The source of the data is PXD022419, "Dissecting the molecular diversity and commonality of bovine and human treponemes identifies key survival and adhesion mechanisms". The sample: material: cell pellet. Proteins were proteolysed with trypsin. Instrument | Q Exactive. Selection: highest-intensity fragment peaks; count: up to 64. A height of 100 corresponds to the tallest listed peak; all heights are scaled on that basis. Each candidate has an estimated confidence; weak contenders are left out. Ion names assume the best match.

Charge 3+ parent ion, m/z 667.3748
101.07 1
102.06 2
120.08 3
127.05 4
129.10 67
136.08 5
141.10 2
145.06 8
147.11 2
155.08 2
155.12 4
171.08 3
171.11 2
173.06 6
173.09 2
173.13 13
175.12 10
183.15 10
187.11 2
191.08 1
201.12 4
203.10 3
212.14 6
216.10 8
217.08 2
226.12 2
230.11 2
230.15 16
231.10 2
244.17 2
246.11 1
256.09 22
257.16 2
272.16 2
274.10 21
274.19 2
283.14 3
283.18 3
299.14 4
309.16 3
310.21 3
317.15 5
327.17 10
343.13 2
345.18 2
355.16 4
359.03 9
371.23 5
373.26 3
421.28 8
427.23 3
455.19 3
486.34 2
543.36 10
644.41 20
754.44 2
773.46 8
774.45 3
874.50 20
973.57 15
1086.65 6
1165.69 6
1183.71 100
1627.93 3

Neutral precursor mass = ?
First m/z − 1.00728, then × 3: 1999.103 Da.

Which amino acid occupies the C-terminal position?
R, arginine.

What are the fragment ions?
175.12 y1 +R, 274.19 y2 +V, 373.26 y3 +V, 486.34 y4 +L, 543.36 y5 +G, 644.41 y6 +T, 773.46 y7 +E, 874.50 y8 +T, 973.57 y9 +V, 1086.65 y10 +I, 1183.71 y11 +P, 1627.93 y16, 173.06 b2 +GD, 274.10 b3 +T, 257.16 y2-17, 1165.69 y11-18, 256.09 b3-18, 355.16 b4-18, 145.06 a2, 246.11 a3, 155.08 internal AT-18, 171.11 internal GL, 173.09 internal AT, 173.13 internal TV-28, 187.11 internal VS, 201.12 internal TV, 203.10 internal TE-28, 212.14 internal TK-18, 216.10 internal SGA, 217.08 internal DT, 230.11 internal GAT, 230.15 internal TK, 231.10 internal TE, 272.16 internal TGL, 310.21 internal PIV, 317.15 internal SGAT, 345.18 internal TVSG, 371.23 internal TGLV, 102.06 immonium E

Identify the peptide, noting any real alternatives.
GDTVSGATKPIVTETGLVVR
Confidence in the match: almost certain

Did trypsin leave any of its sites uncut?
Missed cleavages: none.

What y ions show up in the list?
y1, y2, y3, y4, y5, y6, y7, y8, y9, y10, y11 and y16.

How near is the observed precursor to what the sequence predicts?
The deviation from the calculated m/z of 667.3723 is +3.8 ppm.

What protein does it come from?
Elongation factor P (efp, A0A0B7GVF3, Treponema phagedenis), residues 142 to 161 (shared; other genes: 1).